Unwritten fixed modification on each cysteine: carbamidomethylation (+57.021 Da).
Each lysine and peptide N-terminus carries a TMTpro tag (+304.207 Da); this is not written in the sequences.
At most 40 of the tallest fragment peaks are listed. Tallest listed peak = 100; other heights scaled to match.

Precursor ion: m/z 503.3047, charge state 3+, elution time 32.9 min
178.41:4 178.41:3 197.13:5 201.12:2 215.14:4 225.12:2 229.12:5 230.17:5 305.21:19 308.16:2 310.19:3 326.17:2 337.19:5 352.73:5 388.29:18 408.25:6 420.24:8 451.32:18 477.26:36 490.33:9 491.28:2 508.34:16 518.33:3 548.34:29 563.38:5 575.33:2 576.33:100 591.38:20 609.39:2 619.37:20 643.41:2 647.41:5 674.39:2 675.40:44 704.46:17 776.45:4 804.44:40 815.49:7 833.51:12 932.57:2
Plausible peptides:
1) DGVVEIT[Dehydrated]GK [probable, 90%]
Mods: dehydration on T7
Formula: C55[13C]14H116N12[15N]4O20
Precursor mass error: +1.3 ppm
Backbone bonds with an ion: 8 of 8
From protein: Heat shock protein beta-1 (HSPB1, P04792)
Protein's organism: Homo sapiens
Precursor neutral mass: 1506.892 Da
Residues whose order the peaks leave open: none
Labelled peaks: 451.32 = y1 | 508.34 = y2 | 591.38 = y3 | 704.46 = y4 | 352.73 = y4++ | 833.51 = y5 | 932.57 = y6 | 420.24 = b1 | 477.26 = b2 | 576.33 = b3 | 675.40 = b4 | 804.44 = b5 | 490.33 = y2-H2O | 815.49 = y5-H2O | 408.25 = y5-H2O++ | 548.34 = a3 | 647.41 = a4 | 776.45 = a5 | 197.13 = internal IT[Dehydrated] | 201.12 = internal VE-CO | 229.12 = internal VE | 308.16 = internal EIT[Dehydrated]-H2O | 326.17 = internal EIT[Dehydrated] | 305.21 = whole tag

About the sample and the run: The material is from Homo sapiens. The sample: strain: HCT116; material: cell lysate; extract: soluble fraction after 48-58 °C heat gradient; multiplexed treatments: water control, O-acetyl-ADP-ribose, ADP-ribose, nicotinamide, NAD, AMP (1 mM each). The protease here was trypsin. These are HCD spectra acquired on Orbitrap Fusion Lumos.